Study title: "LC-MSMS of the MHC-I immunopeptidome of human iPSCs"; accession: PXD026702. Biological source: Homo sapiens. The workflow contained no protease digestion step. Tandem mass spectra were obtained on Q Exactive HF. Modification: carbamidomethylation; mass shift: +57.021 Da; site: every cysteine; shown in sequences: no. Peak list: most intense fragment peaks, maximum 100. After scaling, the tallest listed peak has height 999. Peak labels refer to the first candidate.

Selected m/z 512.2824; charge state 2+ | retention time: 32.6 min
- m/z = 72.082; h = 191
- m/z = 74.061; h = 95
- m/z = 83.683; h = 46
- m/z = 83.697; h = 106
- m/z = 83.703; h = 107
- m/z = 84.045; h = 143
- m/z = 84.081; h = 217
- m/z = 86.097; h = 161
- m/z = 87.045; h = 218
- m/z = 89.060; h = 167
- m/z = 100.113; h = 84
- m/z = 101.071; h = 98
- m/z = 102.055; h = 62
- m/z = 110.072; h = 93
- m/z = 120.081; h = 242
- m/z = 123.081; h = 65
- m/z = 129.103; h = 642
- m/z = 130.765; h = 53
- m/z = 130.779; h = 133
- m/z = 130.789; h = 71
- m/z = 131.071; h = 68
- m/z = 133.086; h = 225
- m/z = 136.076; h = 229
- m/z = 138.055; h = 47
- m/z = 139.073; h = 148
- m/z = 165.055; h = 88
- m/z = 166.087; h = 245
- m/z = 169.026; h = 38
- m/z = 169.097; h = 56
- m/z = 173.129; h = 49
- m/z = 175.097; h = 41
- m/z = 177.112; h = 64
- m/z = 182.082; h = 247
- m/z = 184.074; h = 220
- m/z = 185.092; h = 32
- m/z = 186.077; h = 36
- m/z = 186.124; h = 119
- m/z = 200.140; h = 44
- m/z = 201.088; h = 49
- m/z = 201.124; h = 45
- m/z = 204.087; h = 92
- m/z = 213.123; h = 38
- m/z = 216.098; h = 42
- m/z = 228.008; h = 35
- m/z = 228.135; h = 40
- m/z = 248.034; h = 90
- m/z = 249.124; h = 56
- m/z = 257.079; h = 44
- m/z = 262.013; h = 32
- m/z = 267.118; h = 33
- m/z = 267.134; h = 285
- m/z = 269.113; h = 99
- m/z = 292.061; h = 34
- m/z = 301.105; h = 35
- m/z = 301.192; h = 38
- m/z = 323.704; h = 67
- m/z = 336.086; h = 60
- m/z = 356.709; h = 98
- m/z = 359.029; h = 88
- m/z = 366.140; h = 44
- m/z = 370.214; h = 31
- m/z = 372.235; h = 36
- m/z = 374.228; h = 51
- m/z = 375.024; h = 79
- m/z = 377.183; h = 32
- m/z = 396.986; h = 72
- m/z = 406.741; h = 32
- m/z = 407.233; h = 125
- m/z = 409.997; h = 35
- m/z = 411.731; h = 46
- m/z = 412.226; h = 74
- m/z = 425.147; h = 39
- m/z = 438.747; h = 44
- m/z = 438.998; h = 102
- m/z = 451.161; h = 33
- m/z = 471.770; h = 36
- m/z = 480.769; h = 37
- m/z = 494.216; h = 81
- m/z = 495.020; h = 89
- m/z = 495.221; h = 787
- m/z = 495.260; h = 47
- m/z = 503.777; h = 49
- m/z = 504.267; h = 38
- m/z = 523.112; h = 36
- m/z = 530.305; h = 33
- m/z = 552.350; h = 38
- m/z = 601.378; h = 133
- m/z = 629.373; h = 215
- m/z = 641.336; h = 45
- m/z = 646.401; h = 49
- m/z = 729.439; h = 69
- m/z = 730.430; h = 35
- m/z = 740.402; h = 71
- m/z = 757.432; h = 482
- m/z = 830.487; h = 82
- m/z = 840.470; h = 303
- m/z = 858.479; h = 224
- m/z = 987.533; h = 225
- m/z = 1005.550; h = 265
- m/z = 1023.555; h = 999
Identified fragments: 166.087 -> y1; 267.134 -> y2; 372.235 -> b3; 530.305 -> b5; 629.373 -> b6; 757.432 -> b7; 858.479 -> b8; 249.124 -> y2-H2O; 377.183 -> y3-H2O; 740.402 -> b7-NH3; 370.214 -> b7-H2O 2+; 840.470 -> b8-H2O; 601.378 -> a6; 729.439 -> a7; 830.487 -> a8; 1023.555 -> prec; 72.082 -> immonium V; 74.061 -> immonium T; 84.045 -> immonium Q-NH3; 84.081 -> immonium K-NH3; 101.071 -> immonium Q; 120.081 -> immonium F
ID: SKRTGVQTF (0.99)
Theoretical neutral mass: 1022.5509 Da
Precursor error: -0.6 ppm
Backbone bonds with an ion: 5 of 8
Protein match: Coatomer subunit alpha (COPA, P53621)
Position in protein: 279-287
Species: Homo sapiens
Precursor neutral mass: 1022.550 Da